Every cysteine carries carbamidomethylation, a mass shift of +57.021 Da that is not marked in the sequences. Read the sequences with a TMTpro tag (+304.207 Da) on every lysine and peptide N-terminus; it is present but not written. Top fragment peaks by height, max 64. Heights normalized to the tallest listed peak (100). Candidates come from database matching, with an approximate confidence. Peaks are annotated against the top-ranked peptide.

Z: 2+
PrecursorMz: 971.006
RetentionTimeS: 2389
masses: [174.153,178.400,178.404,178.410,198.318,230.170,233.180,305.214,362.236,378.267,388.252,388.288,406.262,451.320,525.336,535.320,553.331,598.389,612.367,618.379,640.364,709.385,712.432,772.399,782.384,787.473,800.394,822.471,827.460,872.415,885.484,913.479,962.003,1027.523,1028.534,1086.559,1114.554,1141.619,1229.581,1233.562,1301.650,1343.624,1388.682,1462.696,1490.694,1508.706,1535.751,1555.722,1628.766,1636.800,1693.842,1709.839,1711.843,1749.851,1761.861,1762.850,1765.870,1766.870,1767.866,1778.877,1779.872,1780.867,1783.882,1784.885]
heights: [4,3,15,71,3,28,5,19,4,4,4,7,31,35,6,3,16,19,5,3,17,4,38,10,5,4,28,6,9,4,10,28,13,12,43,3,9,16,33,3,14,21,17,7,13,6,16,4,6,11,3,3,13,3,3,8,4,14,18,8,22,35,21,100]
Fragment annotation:
y7 1028.534
y3 712.432
y1 451.320
b9 1229.581
b1 406.262
b4 800.394
b5 913.479
b10 1343.624
whole tag 305.214
y2 598.389
b3 640.364
y10 1388.682
b2 553.331
y11 1535.751
y8 1141.619
y9 1301.650
b11 1490.694
prec-H2O++ 962.003
b7 1027.523
a5 885.484
a4 772.399
b8 1114.554
y4 827.460
a11 1462.696
a2 525.336
b4-H2O 782.384
a3 612.367
a1 378.267
b2-H2O 535.320
a8 1086.559
Proposed sequence: TFSCLGGSDNFK, probability 99%
Molecular formula: C73[13C]14H135N17[15N]4O26S | Calculated monoisotopic mass: 1939.9959 Da | Explained intensity: 52% | Cleavages seen: 10 of 11 | Protein: Prostaglandin E synthase 3 (PTGES3, Q15185) | Location: 37-48 | Species: Homo sapiens

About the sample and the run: Sample origin: Homo sapiens. Conditions of this sample: strain: HCT116; material: cell lysate; extract: soluble fraction after 48-58 °C heat gradient; multiplexed treatments: water control, O-acetyl-ADP-ribose, ADP-ribose, nicotinamide, NAD, AMP (1 mM each). Proteins were subjected to digestion with trypsin. Instrument: Orbitrap Fusion Lumos; fragmentation: HCD.